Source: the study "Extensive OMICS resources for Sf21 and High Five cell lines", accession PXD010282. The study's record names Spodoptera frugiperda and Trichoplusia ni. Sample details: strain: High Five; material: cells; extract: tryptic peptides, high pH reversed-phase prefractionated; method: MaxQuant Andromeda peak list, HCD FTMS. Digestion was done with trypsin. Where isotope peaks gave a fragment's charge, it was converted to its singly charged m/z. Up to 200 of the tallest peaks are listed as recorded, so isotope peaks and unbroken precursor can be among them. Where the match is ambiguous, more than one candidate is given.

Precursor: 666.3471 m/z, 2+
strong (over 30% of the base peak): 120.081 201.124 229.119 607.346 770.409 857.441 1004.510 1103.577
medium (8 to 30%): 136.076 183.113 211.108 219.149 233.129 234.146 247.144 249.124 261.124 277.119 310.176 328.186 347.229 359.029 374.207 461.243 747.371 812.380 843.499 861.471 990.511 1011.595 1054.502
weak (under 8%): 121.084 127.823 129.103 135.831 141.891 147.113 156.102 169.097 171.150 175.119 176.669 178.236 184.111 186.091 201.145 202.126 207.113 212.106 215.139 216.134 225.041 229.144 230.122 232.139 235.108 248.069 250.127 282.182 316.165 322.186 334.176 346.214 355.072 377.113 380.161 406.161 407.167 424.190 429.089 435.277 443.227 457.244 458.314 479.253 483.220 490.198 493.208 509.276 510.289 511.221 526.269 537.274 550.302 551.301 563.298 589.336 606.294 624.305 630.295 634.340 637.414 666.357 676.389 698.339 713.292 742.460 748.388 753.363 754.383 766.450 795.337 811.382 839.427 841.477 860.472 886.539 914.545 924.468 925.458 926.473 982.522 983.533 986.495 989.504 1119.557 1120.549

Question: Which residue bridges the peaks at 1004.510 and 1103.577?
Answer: The interval measures 99.067 and matches valine (V), residue mass 99.068.

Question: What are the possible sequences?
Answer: EVVFSYPYISK (confidence 0.99)

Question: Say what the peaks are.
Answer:
- 607.346: y5
- 1004.510: y8
- 857.441: y7
- 201.124: a2
- 229.119: b2
- 1103.577: y9
- 120.081: imm(F)
- 770.409: y6
- 261.124: YP internal
- 219.149: VF-CO internal
- 374.207: PYI internal
- 234.146: y2
- 347.229: y3
- 211.108: b2-H2O
- 136.076: imm(Y)
- 310.176: b3-H2O
- 328.186: b3
- 233.129: YP-CO internal
- 461.243: PYIS internal
- 247.144: VF internal
- 424.190: YPY internal
- 235.108: FS internal
- 230.122: b2+i
- 986.495: y8-H2O
- 316.165: VFS-H2O internal
- 147.113: y1
- 202.126: a2+i
- 121.084: imm(F)+i
- 334.176: VFS internal
- 346.214: VVF internal
- 510.289: y4
- 511.221: SYPY internal
- 839.427: y7-H2O
- 537.274: YPYI internal
- 129.103: y1-H2O
- 207.113: FS-CO internal
- 457.244: b4-H2O
- 589.336: y5-H2O
- 216.134: y2-H2O

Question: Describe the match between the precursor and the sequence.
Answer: The m/z should be 666.3477 in theory, so the error is -0.9 ppm.

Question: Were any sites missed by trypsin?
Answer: Count: 0.

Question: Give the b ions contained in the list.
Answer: b2 and b3.

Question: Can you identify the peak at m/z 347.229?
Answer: The annotation at m/z 347.229 is y3, which stands for the last 3 residues (ISK), charge 1+.